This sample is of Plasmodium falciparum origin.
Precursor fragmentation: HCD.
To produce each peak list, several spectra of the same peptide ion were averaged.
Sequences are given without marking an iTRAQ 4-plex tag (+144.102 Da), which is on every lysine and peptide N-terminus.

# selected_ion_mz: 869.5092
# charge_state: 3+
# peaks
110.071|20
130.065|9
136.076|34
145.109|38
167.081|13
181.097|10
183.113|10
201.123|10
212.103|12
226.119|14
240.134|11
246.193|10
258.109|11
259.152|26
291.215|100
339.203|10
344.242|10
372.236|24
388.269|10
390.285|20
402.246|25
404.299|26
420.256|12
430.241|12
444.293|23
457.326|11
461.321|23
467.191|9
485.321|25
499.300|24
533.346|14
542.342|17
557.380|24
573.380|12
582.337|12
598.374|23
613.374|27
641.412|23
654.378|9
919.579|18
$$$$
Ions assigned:
y1: 291.22
y2: 420.26
y3: 533.35
y5: 919.58
y7^2: 573.38
b1: 259.15
b2: 372.24
b3: 485.32
b4: 613.37
y2-H2O: 402.25
a2: 344.24
a3: 457.33
imm(Y): 136.08
cleaved tag: 145.11
Proposed peptide: NILQTNIDIYELINKIEK
Posterior probability: 99%
Modified residues: only the fixed ones | Matched intensity: 49%